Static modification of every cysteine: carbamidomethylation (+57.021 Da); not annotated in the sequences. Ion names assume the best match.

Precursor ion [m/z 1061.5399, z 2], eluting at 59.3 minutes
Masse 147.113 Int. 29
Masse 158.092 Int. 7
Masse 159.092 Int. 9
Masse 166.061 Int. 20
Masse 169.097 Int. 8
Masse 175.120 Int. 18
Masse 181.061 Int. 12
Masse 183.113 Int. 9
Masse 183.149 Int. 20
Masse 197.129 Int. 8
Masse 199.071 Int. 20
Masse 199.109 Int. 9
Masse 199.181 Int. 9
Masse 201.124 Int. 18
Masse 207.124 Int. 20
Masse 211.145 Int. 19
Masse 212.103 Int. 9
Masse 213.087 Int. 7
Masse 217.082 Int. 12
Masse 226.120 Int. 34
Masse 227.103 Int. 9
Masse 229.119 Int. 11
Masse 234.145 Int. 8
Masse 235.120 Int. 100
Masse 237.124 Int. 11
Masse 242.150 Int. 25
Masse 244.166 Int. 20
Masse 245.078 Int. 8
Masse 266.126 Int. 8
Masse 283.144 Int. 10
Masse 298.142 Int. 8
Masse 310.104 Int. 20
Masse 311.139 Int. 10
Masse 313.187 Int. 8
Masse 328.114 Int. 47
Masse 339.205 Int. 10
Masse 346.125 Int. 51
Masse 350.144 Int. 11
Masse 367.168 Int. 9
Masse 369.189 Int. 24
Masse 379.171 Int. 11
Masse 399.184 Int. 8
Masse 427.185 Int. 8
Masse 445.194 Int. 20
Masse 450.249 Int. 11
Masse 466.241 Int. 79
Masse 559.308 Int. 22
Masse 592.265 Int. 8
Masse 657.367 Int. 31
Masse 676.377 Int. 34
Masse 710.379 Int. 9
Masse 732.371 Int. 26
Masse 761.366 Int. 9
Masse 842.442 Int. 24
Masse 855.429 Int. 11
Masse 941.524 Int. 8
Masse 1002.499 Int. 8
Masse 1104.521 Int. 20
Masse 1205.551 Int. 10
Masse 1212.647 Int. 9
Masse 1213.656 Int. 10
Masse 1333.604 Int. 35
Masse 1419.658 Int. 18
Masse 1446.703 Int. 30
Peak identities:
369.189: y3+
466.241: y4+
676.377: y6+
217.082: b2+
346.125: b3+
445.194: b4+
592.265: b5+
1205.551: b10+
1333.604: b11+
1446.703: b12+
199.071: b2-H2O+
328.114: b3-H2O+
427.185: b4-H2O+
339.205: internal QLP
450.249: internal LAHQ
Leading candidate: ESEVFYELAHQLPLPHNV 99%
Theoretical neutral mass: 2121.0531 Da | Error: +5.7 ppm | Share of listed intensity explained: 34% | From protein: Hypoxia-inducible factor 1-alpha (HIF1A, Q16665) | Protein positions: 33-50 | Protein's organism: Homo sapiens | Measured neutral mass: 2121.065 Da

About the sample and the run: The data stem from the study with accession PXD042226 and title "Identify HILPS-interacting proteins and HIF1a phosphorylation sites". The sample was prepared from Homo sapiens. The protein sample was treated with trypsin for digestion. For these measurements the instrument was Q Exactive and fragmentation was done by HCD.